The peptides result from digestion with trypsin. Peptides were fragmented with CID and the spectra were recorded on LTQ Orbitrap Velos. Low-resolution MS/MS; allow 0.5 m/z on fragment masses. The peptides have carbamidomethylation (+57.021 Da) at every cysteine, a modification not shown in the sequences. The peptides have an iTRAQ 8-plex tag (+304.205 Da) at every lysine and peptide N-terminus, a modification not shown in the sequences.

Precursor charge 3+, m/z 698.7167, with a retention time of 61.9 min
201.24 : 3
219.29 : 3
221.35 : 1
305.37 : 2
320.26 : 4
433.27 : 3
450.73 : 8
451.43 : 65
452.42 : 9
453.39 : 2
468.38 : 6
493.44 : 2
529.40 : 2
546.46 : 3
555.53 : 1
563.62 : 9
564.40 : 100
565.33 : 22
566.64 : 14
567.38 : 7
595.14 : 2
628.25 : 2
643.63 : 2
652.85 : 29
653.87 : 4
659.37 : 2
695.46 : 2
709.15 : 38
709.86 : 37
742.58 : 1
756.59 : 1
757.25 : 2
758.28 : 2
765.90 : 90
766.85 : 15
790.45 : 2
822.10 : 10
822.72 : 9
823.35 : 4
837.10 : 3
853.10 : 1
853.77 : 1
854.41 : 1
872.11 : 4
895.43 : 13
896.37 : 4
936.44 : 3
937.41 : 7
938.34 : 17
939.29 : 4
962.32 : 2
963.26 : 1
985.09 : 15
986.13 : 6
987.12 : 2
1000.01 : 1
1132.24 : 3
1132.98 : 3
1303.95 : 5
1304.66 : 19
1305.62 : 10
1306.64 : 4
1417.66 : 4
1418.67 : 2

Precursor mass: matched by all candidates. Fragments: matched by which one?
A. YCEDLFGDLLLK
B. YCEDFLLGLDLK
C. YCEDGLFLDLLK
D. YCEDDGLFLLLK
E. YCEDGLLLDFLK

A; YCEDLFGDLLLK. Looking at matched b and y ions, we get 14 for A, 8 for B, 8 for C, 11 for D and 7 for E.

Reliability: 99%
Interpreted peaks: 433.27: y1-H2O, 451.43: y1, 452.42: y1 M+1, 468.38: b1, 564.40: y2, 565.33: y2 M+1, 566.64: b6++, 652.85: b8++, 709.15: b9++, 765.90: b10++, 822.72: b11++, 1304.66: b8, 1305.62: b8 M+1, 1417.66: b9, 1418.67: b9 M+1